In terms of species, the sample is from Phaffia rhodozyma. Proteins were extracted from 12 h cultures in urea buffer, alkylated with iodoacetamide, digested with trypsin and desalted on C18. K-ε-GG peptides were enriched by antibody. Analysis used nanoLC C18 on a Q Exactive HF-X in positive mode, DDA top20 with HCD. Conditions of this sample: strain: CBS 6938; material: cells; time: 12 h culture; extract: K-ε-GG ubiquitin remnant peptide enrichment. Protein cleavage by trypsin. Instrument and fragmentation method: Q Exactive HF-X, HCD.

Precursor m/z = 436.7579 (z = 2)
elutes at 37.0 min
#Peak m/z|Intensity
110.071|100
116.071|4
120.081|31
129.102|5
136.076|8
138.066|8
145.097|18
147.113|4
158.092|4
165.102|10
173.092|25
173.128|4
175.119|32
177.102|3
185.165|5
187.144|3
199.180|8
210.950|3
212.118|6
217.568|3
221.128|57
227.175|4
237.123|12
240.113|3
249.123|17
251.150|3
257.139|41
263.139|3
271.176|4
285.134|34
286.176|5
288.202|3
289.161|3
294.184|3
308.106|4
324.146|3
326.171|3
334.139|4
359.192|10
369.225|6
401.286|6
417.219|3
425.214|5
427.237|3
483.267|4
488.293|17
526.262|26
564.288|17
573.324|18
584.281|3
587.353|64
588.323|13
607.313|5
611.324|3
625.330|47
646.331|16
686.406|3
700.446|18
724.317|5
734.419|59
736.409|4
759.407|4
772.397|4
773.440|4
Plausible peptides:
  VSIPVETK, high
PTMs: none
Share of listed intensity explained: 5%
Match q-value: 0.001
Protein match: Fatty acid synthase complex subunit beta (A0A0F7SU12)
Residues: 28-35
Taxon: Phaffia rhodozyma
Observed mass: 871.501 Da
Marked peaks:
| m/z | ion |
|---|---|
| 129.102 | y1-18 |
| 147.113 | y1 |
| 359.192 | y3-18 |
| 573.324 | y5 |
| 686.406 | y6 |
| 773.440 | y7 |
Looks chimeric with: HFGEILR (2+, m/z 436.24): y1 175.119, b2 285.134, y2 288.202, y3 401.286, b5 584.281, y5 587.353, y6 734.419